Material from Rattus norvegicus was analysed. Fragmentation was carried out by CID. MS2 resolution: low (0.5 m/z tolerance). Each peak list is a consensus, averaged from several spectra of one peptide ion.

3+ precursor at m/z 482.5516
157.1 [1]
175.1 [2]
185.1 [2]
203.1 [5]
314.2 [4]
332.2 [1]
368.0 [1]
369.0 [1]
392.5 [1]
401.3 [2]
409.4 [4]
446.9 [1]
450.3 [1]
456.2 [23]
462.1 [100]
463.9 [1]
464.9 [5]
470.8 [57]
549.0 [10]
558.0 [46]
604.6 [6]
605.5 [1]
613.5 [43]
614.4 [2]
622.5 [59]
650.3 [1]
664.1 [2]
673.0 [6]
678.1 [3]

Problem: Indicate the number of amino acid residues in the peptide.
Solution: Peptide length = 12 residues.

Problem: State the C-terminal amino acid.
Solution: It is lysine (K).

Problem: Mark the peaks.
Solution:
558.0  y9²⁺
622.5  y10²⁺ +E
673.0  y11²⁺ +T
203.1  b2 +TT
456.2  b8²⁺
549.0  y9-H2O²⁺
613.5  y10-H2O²⁺
185.1  b2-H2O
175.1  a2

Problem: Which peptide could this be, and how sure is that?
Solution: TTEPSEEHNHHK
Estimated confidence: secure, 99%

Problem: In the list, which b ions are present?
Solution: b2 and b8.

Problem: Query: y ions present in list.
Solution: y9, y10 and y11.

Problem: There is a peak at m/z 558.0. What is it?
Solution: The identity of the m/z 558.0 peak is y9²⁺: the last 9 residues (PSEEHNHHK), charge 2+.